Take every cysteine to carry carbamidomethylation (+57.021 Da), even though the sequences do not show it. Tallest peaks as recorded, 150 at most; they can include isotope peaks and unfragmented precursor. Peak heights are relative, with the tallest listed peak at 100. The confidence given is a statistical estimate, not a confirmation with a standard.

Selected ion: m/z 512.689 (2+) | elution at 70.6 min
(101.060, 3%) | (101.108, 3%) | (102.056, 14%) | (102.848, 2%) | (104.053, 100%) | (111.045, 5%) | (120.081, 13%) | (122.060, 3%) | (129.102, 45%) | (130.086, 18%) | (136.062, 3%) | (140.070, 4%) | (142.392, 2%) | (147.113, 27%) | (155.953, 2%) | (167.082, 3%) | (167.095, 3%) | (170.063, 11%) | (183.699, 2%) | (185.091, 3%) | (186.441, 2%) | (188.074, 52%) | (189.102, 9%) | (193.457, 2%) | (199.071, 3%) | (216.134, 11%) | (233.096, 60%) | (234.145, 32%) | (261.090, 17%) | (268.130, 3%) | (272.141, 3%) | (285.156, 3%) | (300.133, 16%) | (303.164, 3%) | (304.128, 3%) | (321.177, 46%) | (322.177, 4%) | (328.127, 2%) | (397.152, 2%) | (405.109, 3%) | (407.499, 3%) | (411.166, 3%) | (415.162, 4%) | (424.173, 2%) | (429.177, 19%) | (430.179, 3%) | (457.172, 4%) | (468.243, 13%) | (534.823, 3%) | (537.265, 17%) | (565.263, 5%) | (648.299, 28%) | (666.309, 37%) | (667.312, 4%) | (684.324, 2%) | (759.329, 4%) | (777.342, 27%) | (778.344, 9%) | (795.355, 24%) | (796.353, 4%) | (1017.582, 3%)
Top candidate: MEES[+79.9663]FSSK (confidence 99%)
Modified residues: phosphorylation on S4
Chemical formula: C39H62N9O19PS
Bond coverage: 5 of 7
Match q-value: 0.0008
Source protein: Lamina-associated polypeptide 2, isoforms beta/gamma (TMPO, P42167)
Location: 382-389
Taxon: Homo sapiens
Observed mass: 1023.363 Da
Peak annotations: M immonium (104.053); a2 (233.096); y3 (321.177); y1-H2O (129.102); y6-H3PO4 (666.309); y2 (234.145); y1 (147.113); y7-H3PO4 (795.355); y1-NH3 (130.086); b2 (261.090); y5-H3PO4 (537.265); E immonium (102.056); y4 (468.243); F immonium (120.081); y2-H2O (216.134); y7-H3PO4 iso1 (796.353); y6-H3PO4 iso1 (667.312); y3 iso1 (322.177); K immonium (101.108); y3-H2O (303.164)

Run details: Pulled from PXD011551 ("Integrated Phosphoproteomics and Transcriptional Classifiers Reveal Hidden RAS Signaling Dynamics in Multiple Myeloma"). The sample derives from Homo sapiens. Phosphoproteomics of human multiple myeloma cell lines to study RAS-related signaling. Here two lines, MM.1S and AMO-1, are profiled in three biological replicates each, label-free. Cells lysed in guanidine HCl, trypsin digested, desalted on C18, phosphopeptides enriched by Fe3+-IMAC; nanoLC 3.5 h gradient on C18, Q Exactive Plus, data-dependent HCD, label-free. Experimental condition: health: multiple myeloma; strain: MM.1S; extract: phosphopeptide enrichment (Fe3+-IMAC). The protein sample was treated with trypsin for digestion. Acquired on Q Exactive Plus with HCD.